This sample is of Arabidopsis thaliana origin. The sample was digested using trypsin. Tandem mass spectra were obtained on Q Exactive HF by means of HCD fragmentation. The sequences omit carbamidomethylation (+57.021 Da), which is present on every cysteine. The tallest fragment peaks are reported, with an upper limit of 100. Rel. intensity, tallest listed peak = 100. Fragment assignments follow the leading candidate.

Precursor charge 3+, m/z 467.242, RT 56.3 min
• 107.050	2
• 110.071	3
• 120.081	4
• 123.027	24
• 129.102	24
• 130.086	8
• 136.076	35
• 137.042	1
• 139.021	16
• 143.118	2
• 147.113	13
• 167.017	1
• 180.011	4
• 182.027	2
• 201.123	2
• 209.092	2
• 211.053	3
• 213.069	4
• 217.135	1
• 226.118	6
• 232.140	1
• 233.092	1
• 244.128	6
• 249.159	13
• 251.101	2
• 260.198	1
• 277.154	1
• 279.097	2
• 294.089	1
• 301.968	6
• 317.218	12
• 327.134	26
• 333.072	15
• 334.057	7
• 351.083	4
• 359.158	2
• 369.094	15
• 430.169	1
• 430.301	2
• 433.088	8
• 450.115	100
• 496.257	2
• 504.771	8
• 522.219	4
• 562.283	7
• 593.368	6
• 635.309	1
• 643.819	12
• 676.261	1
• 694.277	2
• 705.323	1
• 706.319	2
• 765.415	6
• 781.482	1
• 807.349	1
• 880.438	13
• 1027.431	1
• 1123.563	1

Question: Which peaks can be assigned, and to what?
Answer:
mz,ion
147.113,y1+ +K
260.198,y2+ +I
317.218,y3+ +G
430.301,y4+ +I
593.368,y5+ +Y
765.415,y7+ +GD
880.438,y8+ +D
504.771,y9++ +K
1123.563,y10+ +D
562.283,y10++
643.819,y11++ +Y
277.154,b2+ +IY
635.309,b5+ +DKD
807.349,b7+ +GD
129.102,y1-H2O+
130.086,y1-NH3+
496.257,y9-NH3++
249.159,a2+
359.158,int(DKD)
522.219,int(YDKD)
136.076,imm Y

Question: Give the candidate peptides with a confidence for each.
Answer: IYDKDGDYIGIK - confident, 99%